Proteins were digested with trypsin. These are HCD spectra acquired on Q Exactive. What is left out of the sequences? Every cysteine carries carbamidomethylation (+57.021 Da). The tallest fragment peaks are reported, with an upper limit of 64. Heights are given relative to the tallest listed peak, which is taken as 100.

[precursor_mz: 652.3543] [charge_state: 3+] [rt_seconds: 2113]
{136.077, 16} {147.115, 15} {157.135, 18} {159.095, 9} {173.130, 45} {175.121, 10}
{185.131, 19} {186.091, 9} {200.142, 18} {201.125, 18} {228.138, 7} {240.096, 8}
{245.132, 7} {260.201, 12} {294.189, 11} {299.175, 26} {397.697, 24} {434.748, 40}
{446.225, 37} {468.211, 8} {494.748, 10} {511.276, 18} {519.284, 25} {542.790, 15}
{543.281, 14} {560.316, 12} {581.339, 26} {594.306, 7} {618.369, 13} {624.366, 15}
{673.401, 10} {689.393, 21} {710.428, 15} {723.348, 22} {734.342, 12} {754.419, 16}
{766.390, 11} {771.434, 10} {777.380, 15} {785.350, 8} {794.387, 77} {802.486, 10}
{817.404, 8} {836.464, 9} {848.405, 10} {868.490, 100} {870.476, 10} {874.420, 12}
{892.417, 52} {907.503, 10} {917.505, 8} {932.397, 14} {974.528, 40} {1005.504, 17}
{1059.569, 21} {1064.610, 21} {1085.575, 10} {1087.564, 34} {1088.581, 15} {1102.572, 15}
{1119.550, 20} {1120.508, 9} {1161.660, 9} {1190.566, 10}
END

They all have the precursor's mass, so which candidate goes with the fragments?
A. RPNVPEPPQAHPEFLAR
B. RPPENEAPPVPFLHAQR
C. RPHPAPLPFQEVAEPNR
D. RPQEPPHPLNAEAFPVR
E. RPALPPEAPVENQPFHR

The answer is B.

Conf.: 0.99
Fragment ions: [(175.12, "y1+ +R"), (511.28, "y4+ +HAQ"), (624.37, "y5+ +L"), (771.43, "y6+ +F"), (868.49, "y7+ +P"), (434.75, "y7++"), (1064.61, "y9+ +PV"), (1161.66, "y10+ +P"), (581.34, "y10++"), (594.31, "b5+"), (723.35, "b6+ +E"), (794.39, "b7+ +A"), (397.70, "b7++"), (446.23, "b8++ +P"), (494.75, "b9++ +P"), (1087.56, "b10+ +V"), (874.42, "b8-NH3+"), (766.39, "a7+"), (1059.57, "a10+")]
Probably co-isolated: LANIDEEMLQK, 2+, precursor 652.34. Ions: y1+ 147.12, b2+ 185.13, b3+ 299.18, y7+ 892.42, y8+ 1005.50, y9+ 1119.55